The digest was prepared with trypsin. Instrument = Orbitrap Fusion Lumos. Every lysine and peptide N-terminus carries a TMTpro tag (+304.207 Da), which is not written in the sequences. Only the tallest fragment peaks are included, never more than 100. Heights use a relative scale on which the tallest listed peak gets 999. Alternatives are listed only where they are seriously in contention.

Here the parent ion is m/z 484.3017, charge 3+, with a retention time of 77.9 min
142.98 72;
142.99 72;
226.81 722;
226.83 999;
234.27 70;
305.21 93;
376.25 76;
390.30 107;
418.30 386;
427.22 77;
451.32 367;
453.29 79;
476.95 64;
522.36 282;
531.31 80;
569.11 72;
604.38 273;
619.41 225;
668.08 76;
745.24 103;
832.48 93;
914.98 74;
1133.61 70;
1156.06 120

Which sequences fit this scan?
IWLDPAK
Confidence in the match: firm, 98%

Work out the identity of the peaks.
305.21 whole tag
390.30 a1
418.30 b1
451.32 y1
522.36 y2
604.38 b2
619.41 y3
832.48 b4